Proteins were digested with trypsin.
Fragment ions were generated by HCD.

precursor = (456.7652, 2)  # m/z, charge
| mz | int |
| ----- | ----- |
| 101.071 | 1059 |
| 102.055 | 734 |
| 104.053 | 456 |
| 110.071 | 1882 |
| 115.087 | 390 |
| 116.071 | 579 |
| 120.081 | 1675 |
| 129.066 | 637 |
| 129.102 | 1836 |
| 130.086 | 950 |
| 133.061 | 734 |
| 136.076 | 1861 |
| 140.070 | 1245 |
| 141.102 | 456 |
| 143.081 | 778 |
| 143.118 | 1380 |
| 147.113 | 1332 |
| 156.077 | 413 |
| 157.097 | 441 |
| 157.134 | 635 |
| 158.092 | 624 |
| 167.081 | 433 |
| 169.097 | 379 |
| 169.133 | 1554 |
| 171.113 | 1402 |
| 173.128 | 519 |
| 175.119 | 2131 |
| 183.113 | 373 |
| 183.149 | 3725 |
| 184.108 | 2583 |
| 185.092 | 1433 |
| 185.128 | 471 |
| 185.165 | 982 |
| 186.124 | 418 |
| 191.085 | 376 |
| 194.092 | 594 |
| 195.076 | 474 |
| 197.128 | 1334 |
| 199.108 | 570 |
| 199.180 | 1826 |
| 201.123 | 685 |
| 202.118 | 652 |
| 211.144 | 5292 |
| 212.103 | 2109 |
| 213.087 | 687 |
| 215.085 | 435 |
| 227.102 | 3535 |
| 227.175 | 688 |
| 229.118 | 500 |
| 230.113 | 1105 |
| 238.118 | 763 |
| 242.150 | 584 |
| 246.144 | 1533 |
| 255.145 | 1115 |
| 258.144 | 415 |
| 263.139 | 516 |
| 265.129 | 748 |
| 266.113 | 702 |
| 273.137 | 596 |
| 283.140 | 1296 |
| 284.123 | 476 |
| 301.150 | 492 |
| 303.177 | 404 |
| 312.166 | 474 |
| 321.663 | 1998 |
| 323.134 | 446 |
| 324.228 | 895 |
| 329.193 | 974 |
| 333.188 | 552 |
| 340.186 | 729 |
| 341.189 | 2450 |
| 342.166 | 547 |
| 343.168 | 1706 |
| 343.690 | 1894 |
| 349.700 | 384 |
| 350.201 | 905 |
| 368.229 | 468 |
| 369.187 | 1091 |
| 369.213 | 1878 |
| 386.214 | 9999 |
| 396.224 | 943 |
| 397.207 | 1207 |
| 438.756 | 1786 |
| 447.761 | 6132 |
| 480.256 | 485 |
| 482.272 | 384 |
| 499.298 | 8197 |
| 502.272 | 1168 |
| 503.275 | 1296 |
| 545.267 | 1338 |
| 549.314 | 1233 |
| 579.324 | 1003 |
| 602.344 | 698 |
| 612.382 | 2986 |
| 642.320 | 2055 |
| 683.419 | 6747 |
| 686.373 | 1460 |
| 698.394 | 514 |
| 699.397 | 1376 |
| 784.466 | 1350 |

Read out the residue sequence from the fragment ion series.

The precursor is at m/z 456.7652, its charge is 2+, and its neutral mass is 911.516 Da.

The y-ion series, read from the C-terminus, with a start of 19.018 (water plus a proton):
y1 175.119: +156.101 = R
y3 329.193: +154.074 = a gap that may be G + P (this step gives no order)
y4 386.214: +57.021 = G
y5 499.298: +113.084 = L/I
y6 612.382: +113.084 = L/I
y7 683.419: +71.037 = A
y8 784.466: +101.047 = T
Beyond the last y ion, up to the whole peptide (MH+): 128.06 = Q

b ions in order from the N-terminus, measured from a proton (1.007):
b2 230.113: +229.106 = a gap that may be Q + T (this step gives no order)
b3 301.150: +71.037 = A

From these steps alone: QTALLG[154.074]R. Mass does not tell L from I, so L stands for either.

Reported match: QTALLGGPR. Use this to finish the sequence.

154.074 = GP (calculated 154.074)
Total: 911.519 Da calculated, 911.516 Da from the precursor.

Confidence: 0.99
Matched peaks: {"101.07": "a1", "158.09": "y1-NH3", "175.12": "y1", "202.12": "a2", "212.10": "b2-H2O", "213.09": "b2-NH3", "230.11": "b2", "255.15": "y2-NH3", "283.14": "b3-H2O", "284.12": "b3-NH3", "301.15": "b3", "312.17": "y3-NH3", "329.19": "y3", "369.19": "y4-NH3", "386.21": "y4", "396.22": "b4-H2O", "397.21": "b4-NH3", "447.76": "precursor-H2O(2+)", "482.27": "y5-NH3", "499.30": "y5", "612.38": "y6", "683.42": "y7", "784.47": "y8"}